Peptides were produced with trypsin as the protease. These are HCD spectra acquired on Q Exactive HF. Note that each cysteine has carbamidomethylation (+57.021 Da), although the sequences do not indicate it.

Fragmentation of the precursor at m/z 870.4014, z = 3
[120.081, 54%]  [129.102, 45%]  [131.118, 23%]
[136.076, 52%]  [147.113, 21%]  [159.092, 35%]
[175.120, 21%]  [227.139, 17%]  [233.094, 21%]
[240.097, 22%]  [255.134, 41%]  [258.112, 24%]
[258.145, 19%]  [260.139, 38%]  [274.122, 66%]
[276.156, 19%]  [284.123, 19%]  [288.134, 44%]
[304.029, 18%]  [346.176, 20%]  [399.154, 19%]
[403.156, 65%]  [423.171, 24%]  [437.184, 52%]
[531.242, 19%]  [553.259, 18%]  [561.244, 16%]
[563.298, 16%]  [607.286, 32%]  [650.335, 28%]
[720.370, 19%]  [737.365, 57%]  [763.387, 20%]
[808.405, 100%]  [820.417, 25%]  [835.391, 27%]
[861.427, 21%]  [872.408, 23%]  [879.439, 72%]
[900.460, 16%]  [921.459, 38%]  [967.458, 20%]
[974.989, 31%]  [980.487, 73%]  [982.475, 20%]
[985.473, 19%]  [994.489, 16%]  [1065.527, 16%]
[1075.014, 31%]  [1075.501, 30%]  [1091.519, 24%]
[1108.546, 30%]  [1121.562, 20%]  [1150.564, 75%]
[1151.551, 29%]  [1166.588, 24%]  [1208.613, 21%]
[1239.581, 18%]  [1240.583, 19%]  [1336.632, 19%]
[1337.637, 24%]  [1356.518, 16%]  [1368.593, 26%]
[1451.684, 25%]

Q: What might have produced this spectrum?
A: LCYVALDFENEM(+15.99)QTAASSSSLEK
Match confidence: 99%
Next best: n/a

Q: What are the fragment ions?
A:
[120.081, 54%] [immonium F]  [129.102, 45%] [y1-H2O]  [131.118, 23%] [none]
[136.076, 52%] [immonium Y]  [147.113, 21%] [y1]  [159.092, 35%] [none]
[175.120, 21%] [none]  [227.139, 17%] [none]  [233.094, 21%] [none]
[240.097, 22%] [none]  [255.134, 41%] [none]  [258.112, 24%] [none]
[258.145, 19%] [y2-H2O]  [260.139, 38%] [none]  [274.122, 66%] [b2]
[276.156, 19%] [y2]  [284.123, 19%] [none]  [288.134, 44%] [none]
[304.029, 18%] [none]  [346.176, 20%] [none]  [399.154, 19%] [none]
[403.156, 65%] [none]  [423.171, 24%] [internal CYV]  [437.184, 52%] [b3]
[531.242, 19%] [none]  [553.259, 18%] [none]  [561.244, 16%] [none]
[563.298, 16%] [y5]  [607.286, 32%] [b5]  [650.335, 28%] [y6]
[720.370, 19%] [b6]  [737.365, 57%] [y7]  [763.387, 20%] [none]
[808.405, 100%] [y8]  [820.417, 25%] [none]  [835.391, 27%] [b7]
[861.427, 21%] [y9-H2O]  [872.408, 23%] [none]  [879.439, 72%] [y9]
[900.460, 16%] [none]  [921.459, 38%] [none]  [967.458, 20%] [none]
[974.989, 31%] [none]  [980.487, 73%] [y10]  [982.475, 20%] [b8]
[985.473, 19%] [none]  [994.489, 16%] [none]  [1065.527, 16%] [none]
[1075.014, 31%] [none]  [1075.501, 30%] [none]  [1091.519, 24%] [y11-NH3]
[1108.546, 30%] [y11]  [1121.562, 20%] [none]  [1150.564, 75%] [none]
[1151.551, 29%] [none]  [1166.588, 24%] [none]  [1208.613, 21%] [none]
[1239.581, 18%] [none]  [1240.583, 19%] [none]  [1336.632, 19%] [none]
[1337.637, 24%] [none]  [1356.518, 16%] [none]  [1368.593, 26%] [none]
[1451.684, 25%] [none]

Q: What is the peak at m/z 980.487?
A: The signal at m/z 980.487 corresponds to y10, namely the last 10 residues (TAASSSSLEK), charge 1+.

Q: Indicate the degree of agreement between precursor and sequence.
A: Computed m/z 870.3964, giving +5.8 ppm error.

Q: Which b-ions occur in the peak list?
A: b2, b3, b5, b6, b7 and b8.

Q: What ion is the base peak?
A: That's y8 at m/z 808.405, in other words the last 8 residues (ASSSSLEK), charge 1+.